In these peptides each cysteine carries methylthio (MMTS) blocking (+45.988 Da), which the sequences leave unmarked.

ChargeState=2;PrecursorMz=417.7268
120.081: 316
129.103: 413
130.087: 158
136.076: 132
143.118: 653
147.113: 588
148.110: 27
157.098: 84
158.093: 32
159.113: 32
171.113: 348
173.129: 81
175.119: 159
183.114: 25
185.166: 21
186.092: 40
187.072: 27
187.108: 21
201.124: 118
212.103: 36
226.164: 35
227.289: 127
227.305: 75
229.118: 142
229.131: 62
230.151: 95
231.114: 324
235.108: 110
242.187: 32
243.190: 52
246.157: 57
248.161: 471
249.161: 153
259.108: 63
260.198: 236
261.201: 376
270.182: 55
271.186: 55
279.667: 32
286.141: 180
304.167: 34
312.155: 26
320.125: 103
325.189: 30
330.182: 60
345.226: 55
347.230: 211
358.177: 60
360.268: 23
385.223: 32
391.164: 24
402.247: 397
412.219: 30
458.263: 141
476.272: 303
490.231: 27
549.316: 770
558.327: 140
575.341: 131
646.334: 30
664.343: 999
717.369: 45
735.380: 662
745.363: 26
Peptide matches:
1. VADFGVAR (99%)
Precursor mass error: -0.6 ppm | Explained intensity: 53% | Backbone bonds with an ion: 7 of 7 | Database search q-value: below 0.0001 | Neutral mass: 833.439 Da
Ion assignments: 664.343: y6, 549.316: y5, 735.380: y7, 143.118: a2, 129.103: internal GV-CO, 402.247: y4, 171.113: b2, 120.081: immonium F, 286.141: b3, 175.119: y1, 320.125: internal DFG, 157.098: internal GV, 229.131: y2-NH3, 246.157: y2, 345.226: y3, 717.369: y7-H2O, 304.167: internal FGV, 158.093: y1-NH3, 385.223: y4-NH3, 646.334: y6-H2O, 187.072: internal AD, 490.231: b5, 391.164: internal ADFG

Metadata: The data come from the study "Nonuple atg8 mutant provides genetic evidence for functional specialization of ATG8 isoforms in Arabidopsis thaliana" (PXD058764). The sample derives from Arabidopsis thaliana. Experimental condition: strain: Col-0; material: seedlings, 7-day-old; extract: streptavidin pull-down of biotinylated proteins, on-bead trypsin digest. Proteins were proteolysed with trypsin. Mass spectrometer: Orbitrap Exploris 480. Fragmentation method: HCD.